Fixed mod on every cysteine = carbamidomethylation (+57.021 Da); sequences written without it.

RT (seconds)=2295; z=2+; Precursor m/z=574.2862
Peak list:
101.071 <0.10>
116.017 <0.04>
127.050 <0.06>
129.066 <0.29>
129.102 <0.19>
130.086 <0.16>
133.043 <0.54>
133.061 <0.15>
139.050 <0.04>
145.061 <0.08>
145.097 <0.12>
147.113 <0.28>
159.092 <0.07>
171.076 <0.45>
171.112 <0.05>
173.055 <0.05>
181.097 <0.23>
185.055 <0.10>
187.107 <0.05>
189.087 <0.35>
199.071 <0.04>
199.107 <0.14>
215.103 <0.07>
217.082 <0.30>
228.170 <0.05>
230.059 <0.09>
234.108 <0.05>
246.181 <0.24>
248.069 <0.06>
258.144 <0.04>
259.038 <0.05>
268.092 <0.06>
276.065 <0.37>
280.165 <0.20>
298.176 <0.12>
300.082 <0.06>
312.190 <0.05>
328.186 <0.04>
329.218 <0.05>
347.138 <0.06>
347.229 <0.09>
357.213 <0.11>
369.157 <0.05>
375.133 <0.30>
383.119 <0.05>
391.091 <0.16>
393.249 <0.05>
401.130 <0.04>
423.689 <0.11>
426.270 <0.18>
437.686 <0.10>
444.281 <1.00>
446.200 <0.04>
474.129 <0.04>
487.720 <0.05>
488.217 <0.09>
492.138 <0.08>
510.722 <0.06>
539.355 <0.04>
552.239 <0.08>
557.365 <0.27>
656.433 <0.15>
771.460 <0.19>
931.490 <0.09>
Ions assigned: 147.11 = y1, 246.18 = y2, 347.23 = y3, 444.28 = y4, 557.37 = y5, 656.43 = y6, 771.46 = y7, 931.49 = y8, 217.08 = b2, 492.14 = b4, 129.10 = y1-H2O, 130.09 = y1-NH3, 228.17 = y2-H2O, 329.22 = y3-H2O, 426.27 = y4-H2O, 539.36 = y5-H2O, 199.07 = b2-H2O, 474.13 = b4-H2O, 189.09 = a2, 280.17 = internal-PTV-H2O, 298.18 = internal-PTV, 312.19 = internal-LPT, 328.19 = internal-DVL, 375.13 = internal-CDV, 391.09 = internal-DCD, 488.22 = internal-CDVL, 133.04 = immonium C(cam)
Peptide call: TDCDVLPTVK
Confidence in the match: high
Mods: only the fixed ones; Formula: C48H82N12O18S; Monoisotopic mass: 1146.5591 Da; Precursor error: -1.1 ppm; Matched intensity: 59%; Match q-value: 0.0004; Protein match: Complement factor H (Cfh, P06909); Protein positions: 992-1001; Species: Mus musculus; Observed mass: 1146.558 Da; Residues the ladder does not order: T1-D2

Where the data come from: Taxon: Mus musculus. The study used heparin affinity proteomics to identify heparin-binding proteins in pancreas and plasma of normal mice and mice with caerulein-induced acute pancreatitis. This dataset covers the heparin-bound fraction of plasma from normal mice and mice with acute pancreatitis. Sample details: strain: CD1; material: plasma; extract: heparin-bound fraction; health: normal pancreas. The digestion used trypsin. MS instrument: Q Exactive.